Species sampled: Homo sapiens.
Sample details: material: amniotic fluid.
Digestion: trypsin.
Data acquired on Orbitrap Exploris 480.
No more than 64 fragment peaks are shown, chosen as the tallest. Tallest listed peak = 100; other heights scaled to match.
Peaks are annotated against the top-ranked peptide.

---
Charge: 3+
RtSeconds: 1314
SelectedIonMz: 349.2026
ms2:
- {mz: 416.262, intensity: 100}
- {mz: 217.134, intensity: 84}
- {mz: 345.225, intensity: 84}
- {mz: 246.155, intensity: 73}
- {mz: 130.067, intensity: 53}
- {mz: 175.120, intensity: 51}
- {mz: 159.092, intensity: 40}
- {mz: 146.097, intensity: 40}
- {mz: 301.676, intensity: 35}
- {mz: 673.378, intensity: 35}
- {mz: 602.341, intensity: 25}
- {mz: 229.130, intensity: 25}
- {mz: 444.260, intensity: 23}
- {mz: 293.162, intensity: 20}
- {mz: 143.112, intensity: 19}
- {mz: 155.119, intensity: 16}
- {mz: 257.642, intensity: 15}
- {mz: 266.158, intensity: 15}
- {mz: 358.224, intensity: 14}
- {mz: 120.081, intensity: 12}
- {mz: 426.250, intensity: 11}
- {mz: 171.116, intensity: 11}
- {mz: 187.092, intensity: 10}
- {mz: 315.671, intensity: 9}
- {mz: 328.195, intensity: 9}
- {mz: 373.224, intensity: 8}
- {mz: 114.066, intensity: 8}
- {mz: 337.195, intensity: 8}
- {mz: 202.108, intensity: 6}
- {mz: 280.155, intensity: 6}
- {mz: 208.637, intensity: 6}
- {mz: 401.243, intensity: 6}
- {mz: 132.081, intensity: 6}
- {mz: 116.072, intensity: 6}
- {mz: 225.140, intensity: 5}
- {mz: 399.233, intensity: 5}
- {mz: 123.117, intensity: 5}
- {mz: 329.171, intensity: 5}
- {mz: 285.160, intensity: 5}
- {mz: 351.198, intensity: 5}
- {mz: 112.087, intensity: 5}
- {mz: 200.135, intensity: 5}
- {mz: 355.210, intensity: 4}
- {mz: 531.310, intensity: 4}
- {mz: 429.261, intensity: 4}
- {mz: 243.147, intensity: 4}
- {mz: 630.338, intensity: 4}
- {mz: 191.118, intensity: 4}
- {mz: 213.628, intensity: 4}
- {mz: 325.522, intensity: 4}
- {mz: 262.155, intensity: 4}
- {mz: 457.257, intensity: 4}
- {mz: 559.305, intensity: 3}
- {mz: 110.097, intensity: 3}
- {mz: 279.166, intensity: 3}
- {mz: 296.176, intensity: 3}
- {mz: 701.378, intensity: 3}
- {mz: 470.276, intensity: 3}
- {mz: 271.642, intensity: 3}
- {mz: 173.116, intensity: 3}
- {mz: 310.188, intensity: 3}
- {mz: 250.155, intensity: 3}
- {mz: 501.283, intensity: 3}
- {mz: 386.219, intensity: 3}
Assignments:
Imm-R-NH3: 112.087
Imm-F: 120.081
Imm-W: 159.092
y(3)++: 173.116
y(1): 175.120
y(4)++: 208.637
b(4)-H2O++: 213.628
a(2): 217.134
y(2)-NH3: 229.130
y(2): 246.155
y(5)-NH3++: 293.162
y(5)++: 301.676
b(5)++: 315.671
y(3)-NH3: 328.195
y(6)++: 337.195
y(3): 345.225
b(6)++: 351.198
b(3)-H2O: 355.210
b(3): 373.224
int KAW: 386.219
y(4)-NH3: 399.233
y(7)++: 401.243
y(4): 416.262
b(4)-H2O: 426.250
b(4): 444.260
int KAWA: 457.257
y(5): 602.341
b(5): 630.338
y(6): 673.378
b(6): 701.378
What it could be: {"(+26)-AFKAWAVAR": "85%"}
PTMs: an acetaldehyde adduct on the N-terminus
Theoretical neutral mass: 1044.5869 Da
Precursor error: -0.9 ppm
Bonds covered: 7 of 8
From protein: Albumin (ALB, P02768)
Protein positions: 234-242
Species: Homo sapiens
Measured neutral mass: 1044.586 Da
Residues whose order the peaks leave open: A1-F2